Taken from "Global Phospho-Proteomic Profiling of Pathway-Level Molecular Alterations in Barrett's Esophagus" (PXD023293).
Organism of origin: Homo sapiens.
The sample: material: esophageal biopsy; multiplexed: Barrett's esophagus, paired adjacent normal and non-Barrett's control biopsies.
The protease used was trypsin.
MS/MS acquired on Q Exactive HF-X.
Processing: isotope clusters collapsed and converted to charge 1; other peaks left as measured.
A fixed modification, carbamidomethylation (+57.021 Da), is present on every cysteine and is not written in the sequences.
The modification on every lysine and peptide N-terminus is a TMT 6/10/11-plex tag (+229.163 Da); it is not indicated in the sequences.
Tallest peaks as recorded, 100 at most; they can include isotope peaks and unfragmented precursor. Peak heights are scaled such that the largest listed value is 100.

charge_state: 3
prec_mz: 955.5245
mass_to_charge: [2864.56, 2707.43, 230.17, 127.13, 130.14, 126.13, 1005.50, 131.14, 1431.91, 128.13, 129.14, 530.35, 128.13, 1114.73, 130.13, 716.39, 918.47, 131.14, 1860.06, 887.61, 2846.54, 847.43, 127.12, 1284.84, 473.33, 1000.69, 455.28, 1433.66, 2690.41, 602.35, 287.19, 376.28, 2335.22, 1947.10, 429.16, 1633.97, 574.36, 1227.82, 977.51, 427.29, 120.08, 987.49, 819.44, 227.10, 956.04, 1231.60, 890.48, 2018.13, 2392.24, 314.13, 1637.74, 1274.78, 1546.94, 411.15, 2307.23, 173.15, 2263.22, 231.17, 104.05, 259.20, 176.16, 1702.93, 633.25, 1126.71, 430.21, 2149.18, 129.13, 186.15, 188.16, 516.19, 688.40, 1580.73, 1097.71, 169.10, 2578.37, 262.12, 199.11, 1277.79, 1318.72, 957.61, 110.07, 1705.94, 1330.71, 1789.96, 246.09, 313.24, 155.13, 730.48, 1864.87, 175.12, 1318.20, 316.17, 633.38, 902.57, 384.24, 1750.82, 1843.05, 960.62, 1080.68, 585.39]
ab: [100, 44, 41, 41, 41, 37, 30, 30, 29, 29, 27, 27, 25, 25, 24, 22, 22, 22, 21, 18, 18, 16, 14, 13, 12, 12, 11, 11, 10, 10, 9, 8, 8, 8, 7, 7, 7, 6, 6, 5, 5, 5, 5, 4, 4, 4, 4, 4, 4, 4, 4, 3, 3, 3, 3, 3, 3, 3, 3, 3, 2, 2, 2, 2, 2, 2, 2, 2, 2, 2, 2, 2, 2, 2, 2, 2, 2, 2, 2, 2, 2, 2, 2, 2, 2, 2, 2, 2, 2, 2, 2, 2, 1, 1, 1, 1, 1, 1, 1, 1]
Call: GPAFNMASPESDFGINLKGPK
Conf.: secure
Also possible: none
Mods: only the fixed ones | Monoisotopic mass: 2863.5511 Da | Matched intensity: 88% | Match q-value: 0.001 | Protein match: Neuroblast differentiation-associated protein AHNAK (AHNAK, Q09666) | Protein positions: 5545-5565 | Precursor neutral mass: 2863.552 Da
Assignments: 2864.56 prec+; 230.17 tag ion; 127.13 tag reporter; 130.14 tag reporter; 126.13 tag reporter; 1005.50 b8+; 131.14 tag reporter; 1431.91 y9+; 128.13 tag reporter; 129.14 tag reporter; 530.35 y3+; 128.13 tag reporter; 1114.73 y6+; 130.13 tag reporter; 716.39 b5+; 918.47 b7+; 131.14 tag reporter; 1860.06 y13+; 887.61 y4+; 847.43 b6+; 127.12 tag reporter; 1284.84 y8+; 473.33 y2+; 1000.69 y5+; 455.28 b3+; 1433.66 b12+; 602.35 b4+; 287.19 b1+; 376.28 y1+; 2335.22 b18+; 1947.10 y14+; 429.16 internal-PESD; 1633.97 y11+; 574.36 a4+; 1227.82 y7+; 977.51 a8+; 427.29 a3+; 120.08 immonium F; 987.49 b8-H2O+; 819.44 a6+; 227.10 internal-PE; 1231.60 b10+; 890.48 a7+; 2018.13 y15+; 2392.24 b19+; 314.13 internal-SPE; 1637.74 b14+; 1546.94 y10+; 2307.23 a18+; 2263.22 y17+; 231.17 tag ion iso1; 104.05 immonium M; 259.20 a1+; 633.25 internal-PESDFG; 430.21 internal-PAFN; 2149.18 y16+; 129.13 tag reporter; 688.40 a5+; 1580.73 b13+; 1097.71 y6-NH3+; 169.10 internal-PA; 2578.37 y20+; 262.12 internal-FN; 199.11 internal-PE-CO; 246.09 internal-NM; 1864.87 b16+; 316.17 internal-PAF; 384.24 b2+; 1750.82 b15+; 1843.05 y13-NH3+; 585.39 internal-NLK